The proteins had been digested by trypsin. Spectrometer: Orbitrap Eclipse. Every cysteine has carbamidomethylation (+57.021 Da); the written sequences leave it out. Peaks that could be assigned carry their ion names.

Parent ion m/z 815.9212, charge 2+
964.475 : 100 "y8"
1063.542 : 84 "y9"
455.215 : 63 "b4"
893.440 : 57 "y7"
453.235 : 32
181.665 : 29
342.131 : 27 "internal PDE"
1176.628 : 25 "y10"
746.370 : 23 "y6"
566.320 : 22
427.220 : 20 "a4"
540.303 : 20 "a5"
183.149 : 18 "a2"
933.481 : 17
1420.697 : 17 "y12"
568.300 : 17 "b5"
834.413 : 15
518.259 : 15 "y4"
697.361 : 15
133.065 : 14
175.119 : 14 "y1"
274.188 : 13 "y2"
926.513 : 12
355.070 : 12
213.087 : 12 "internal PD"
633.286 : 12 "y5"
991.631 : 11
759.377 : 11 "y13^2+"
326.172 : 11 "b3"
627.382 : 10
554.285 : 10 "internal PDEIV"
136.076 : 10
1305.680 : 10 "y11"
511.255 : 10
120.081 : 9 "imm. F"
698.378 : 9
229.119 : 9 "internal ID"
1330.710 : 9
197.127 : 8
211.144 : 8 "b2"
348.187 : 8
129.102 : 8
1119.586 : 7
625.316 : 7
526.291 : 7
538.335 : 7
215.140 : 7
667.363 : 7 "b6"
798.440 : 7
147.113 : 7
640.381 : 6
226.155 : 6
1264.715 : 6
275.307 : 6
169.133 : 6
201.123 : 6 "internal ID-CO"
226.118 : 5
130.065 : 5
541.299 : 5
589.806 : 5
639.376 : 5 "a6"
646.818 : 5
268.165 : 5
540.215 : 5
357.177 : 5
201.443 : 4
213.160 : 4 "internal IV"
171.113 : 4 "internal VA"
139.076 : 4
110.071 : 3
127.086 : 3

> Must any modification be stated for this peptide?
No reportable modification.

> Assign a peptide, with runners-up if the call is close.
LPDEIVAFIDDEVR (almost certain)

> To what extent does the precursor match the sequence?
Theoretical m/z 815.9198; mass error +1.7 ppm.